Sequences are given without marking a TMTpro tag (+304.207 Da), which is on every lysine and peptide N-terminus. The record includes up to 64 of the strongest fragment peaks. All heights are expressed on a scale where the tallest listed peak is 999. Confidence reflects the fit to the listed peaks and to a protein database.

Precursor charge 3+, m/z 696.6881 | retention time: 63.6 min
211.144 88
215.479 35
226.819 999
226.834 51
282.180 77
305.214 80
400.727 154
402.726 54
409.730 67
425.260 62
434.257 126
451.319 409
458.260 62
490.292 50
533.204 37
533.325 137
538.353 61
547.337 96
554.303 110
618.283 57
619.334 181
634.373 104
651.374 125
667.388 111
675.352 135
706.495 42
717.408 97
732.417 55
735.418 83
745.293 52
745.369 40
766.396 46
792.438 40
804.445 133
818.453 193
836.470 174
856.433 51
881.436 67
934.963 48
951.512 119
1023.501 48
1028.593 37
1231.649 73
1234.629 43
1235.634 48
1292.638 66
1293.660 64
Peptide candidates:
1. ANELM(ox)EEFHIEHLR: high, 99%
Modified residues: oxidation on M5; Calculated mass: 2087.0431 Da; Intensity explained: 23%; Observed mass: 2087.042 Da
Peaks accounted for: 619.334 b3+, 675.352 precursor-CH4SO+++, 804.445 y6+, 951.512 y7+, 667.388 y5+, 554.303 y4+, 305.214 cleaved tag, 1292.638 y10-CH4SO+, 425.260 y3+, 732.417 b4+, 402.726 y6++, 490.292 b2+

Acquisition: Enzymatic digestion was performed using trypsin. The experiment used Orbitrap Fusion Lumos as its mass spectrometer.